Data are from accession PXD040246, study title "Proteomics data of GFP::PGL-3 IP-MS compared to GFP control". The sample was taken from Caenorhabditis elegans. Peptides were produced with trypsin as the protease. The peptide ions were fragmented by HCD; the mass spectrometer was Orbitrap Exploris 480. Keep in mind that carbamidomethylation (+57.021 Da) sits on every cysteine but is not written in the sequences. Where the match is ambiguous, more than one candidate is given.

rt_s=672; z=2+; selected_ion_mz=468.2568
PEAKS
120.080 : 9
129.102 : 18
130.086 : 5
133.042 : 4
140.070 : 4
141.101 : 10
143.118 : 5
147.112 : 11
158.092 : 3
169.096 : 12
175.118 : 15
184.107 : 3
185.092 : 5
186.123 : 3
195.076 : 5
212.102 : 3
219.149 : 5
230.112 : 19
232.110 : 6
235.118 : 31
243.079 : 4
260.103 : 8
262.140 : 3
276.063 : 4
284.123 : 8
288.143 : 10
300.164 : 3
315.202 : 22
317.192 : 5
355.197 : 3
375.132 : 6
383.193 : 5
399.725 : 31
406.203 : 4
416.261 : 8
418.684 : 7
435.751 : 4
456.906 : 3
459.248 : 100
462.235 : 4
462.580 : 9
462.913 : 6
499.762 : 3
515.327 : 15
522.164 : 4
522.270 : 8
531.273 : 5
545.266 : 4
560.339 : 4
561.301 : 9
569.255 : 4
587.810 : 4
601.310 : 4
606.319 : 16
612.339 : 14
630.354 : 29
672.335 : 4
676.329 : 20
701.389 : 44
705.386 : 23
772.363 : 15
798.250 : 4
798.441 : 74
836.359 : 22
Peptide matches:
* HPADVVAAR (almost certain, 99%)
Chemical formula: C40H66N14O12
Theoretical neutral mass: 934.4985 Da
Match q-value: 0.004
Observed mass: 934.499 Da
Peptide ends: one end was not made by the enzyme
Order taken from the database: none
Peak annotations:
y1: 175.118
y3: 317.192
y4: 416.261
y5: 515.327
y6: 630.354
y7: 701.389
y8: 798.441
y8++: 399.725
b2: 235.118
y1-NH3: 158.092
y3-NH3: 300.164
y6-H2O: 612.339
b3-H2O: 288.143
b6-H2O: 601.310
precursor-H2O++: 459.248
int PA-CO: 141.101
int PA: 169.096
int PAD: 284.123
int PADV: 383.193